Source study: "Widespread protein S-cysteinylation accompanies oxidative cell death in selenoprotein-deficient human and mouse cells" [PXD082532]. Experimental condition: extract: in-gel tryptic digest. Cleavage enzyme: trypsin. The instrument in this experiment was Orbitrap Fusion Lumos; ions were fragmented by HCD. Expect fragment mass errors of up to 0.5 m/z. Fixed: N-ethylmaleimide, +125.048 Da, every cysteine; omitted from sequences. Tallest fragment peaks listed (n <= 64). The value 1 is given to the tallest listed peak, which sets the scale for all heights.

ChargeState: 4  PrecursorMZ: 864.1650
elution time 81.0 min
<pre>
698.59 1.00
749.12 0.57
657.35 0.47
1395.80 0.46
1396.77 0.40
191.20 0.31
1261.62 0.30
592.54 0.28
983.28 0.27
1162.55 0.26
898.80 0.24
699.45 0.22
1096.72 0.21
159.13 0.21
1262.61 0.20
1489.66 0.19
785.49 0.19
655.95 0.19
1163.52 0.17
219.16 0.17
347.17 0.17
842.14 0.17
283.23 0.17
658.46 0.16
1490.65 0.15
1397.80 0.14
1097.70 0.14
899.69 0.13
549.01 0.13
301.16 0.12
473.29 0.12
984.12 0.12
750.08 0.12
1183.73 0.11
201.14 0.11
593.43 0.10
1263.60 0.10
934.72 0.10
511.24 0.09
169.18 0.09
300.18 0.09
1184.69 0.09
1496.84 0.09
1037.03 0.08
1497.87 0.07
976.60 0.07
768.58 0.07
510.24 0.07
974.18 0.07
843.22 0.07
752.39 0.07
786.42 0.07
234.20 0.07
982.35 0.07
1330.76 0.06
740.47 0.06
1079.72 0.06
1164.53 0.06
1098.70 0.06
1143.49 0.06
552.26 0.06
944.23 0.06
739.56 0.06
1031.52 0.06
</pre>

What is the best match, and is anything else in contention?
AFQYVETHGEVCPANWTPDSPTIKPSPAASK
Certainty: 99%

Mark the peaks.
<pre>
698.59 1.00 [y_14++]
749.12 0.57 [y_15++]
657.35 0.47 [y_7+]
1395.80 0.46 [y_14+]
1396.77 0.40 [y_14+ M+1]
191.20 0.31 [a_2+]
1261.62 0.30 [b_11+]
592.54 0.28 [y_12++]
983.28 0.27 [y_19++]
1162.55 0.26 [b_10+]
898.80 0.24 [?]
699.45 0.22 [?]
1096.72 0.21 [y_11+]
159.13 0.21 [imm. W]
1262.61 0.20 [b_11+ M+1]
1489.66 0.19 [b_12+]
785.49 0.19 [y_8+]
655.95 0.19 [y_19+++]
1163.52 0.17 [b_10+ M+1]
219.16 0.17 [b_2+]
347.17 0.17 [b_3+]
842.14 0.17 [y_16++]
283.23 0.17 [?]
658.46 0.16 [y_7+ M+1]
1490.65 0.15 [b_12+ M+1]
1397.80 0.14 [?]
1097.70 0.14 [y_11+ M+1]
899.69 0.13 [?]
549.01 0.13 [y_11++]
301.16 0.12 [?]
473.29 0.12 [y_5+]
984.12 0.12 [?]
750.08 0.12 [?]
1183.73 0.11 [y_12+]
201.14 0.11 [b_2-H2O+]
593.43 0.10 [?]
1263.60 0.10 [?]
934.72 0.10 [y_18++]
511.24 0.09 [?]
169.18 0.09 [?]
300.18 0.09 [?]
1184.69 0.09 [y_12+ M+1]
1496.84 0.09 [y_15+]
1037.03 0.08 [?]
1497.87 0.07 [y_15+ M+1]
976.60 0.07 [b_8+]
768.58 0.07 [y_8-NH3+]
510.24 0.07 [b_4+]
974.18 0.07 [y_19-H2O++]
843.22 0.07 [?]
752.39 0.07 [?]
786.42 0.07 [y_8+ M+1]
234.20 0.07 [y_2+]
982.35 0.07 [y_27+++]
1330.76 0.06 [?]
740.47 0.06 [?]
1079.72 0.06 [y_11-NH3+]
1164.53 0.06 [?]
1098.70 0.06 [?]
1143.49 0.06 [?]
552.26 0.06 [?]
944.23 0.06 [?]
739.56 0.06 [?]
1031.52 0.06 [?]
</pre>

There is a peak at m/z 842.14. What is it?
The m/z 842.14 peak is y_16++, meaning the last 16 residues (WTPDSPTIKPSPAASK), charge 2+.

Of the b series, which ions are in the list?
b2, b3, b4, b8, b10, b11 and b12.